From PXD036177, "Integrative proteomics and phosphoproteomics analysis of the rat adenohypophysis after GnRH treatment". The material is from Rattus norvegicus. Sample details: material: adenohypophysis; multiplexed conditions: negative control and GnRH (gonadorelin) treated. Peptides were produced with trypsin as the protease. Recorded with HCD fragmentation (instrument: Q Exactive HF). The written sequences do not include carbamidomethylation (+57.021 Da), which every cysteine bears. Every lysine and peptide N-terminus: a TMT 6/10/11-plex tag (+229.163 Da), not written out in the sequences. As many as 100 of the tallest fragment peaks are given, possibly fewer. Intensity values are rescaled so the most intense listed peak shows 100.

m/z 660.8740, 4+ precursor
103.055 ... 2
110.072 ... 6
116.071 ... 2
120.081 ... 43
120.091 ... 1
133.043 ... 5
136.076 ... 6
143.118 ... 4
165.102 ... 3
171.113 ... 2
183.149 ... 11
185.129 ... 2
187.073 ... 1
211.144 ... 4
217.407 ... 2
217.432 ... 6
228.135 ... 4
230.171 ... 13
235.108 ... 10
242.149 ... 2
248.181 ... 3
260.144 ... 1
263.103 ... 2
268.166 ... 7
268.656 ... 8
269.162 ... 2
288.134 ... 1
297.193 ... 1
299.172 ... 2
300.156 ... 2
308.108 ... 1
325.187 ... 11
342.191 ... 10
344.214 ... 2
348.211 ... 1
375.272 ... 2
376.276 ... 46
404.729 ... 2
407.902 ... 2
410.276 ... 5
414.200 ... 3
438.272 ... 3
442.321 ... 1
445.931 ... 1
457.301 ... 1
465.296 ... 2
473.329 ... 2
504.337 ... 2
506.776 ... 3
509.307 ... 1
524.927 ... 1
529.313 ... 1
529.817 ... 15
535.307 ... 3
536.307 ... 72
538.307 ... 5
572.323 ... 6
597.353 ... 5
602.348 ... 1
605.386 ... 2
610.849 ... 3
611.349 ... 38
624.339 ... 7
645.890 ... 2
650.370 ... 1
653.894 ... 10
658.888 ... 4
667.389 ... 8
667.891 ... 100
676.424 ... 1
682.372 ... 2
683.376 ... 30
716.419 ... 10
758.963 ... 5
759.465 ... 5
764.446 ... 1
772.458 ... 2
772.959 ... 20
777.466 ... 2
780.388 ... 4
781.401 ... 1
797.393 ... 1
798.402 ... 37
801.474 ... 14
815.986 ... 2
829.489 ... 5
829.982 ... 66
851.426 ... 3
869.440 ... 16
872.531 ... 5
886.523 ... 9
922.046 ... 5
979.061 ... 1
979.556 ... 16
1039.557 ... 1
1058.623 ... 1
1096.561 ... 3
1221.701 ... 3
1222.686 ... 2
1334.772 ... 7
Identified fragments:
m/z 667.891: b7^2
m/z 536.307: y2
m/z 829.982: b11^2
m/z 376.276: y1
m/z 120.081: Imm-F
m/z 611.349: b6^2
m/z 798.402: y4
m/z 683.376: y3
m/z 772.959: b9^2
m/z 869.440: y5
m/z 979.556: b14^2
m/z 529.817: b5^2
m/z 801.474: b10^2
m/z 230.171: intact tag
m/z 183.149: internal-LP-CO
m/z 325.187: internal-PIGG
m/z 235.108: internal-DF-CO
m/z 342.191: y3^2
m/z 716.419: b8^2
m/z 886.523: b12^2
m/z 268.656: y2^2
m/z 268.166: internal-PIG
m/z 1334.772: b7
m/z 572.323: b3
m/z 136.076: Imm-Y
m/z 133.043: Imm-C(cam)
m/z 922.046: b13^2
m/z 228.135: internal-IGG
m/z 211.144: internal-LP
m/z 780.388: y4-H2O
m/z 658.888: b7-H2O^2
m/z 143.118: internal-IG-CO
m/z 1221.701: b6
m/z 851.426: y5-H2O
m/z 1096.561: y8
m/z 438.272: internal-PIGGL
m/z 465.296: b4^2
m/z 300.156: internal-LAD
m/z 263.103: internal-DF
m/z 299.172: internal-GGLA
m/z 171.113: internal-IG
m/z 185.129: internal-LA
m/z 344.214: b1
m/z 242.149: internal-GLA
m/z 260.144: y2-NH3^2
m/z 187.073: internal-AD
m/z 764.446: b9-NH3^2
m/z 457.301: b2
m/z 650.370: internal-KEY
m/z 308.108: internal-FC
m/z 602.348: b6-H2O^2
m/z 1058.623: b5
m/z 509.307: internal-PIGGLA
Assignment: NLDKEYLPIGGLADFCK
Confidence: high
Competing matches: none
Elemental formula: C112[13C]12H197N24[15N]3O33S
Matched intensity: 83%
Bond coverage: 16 of 16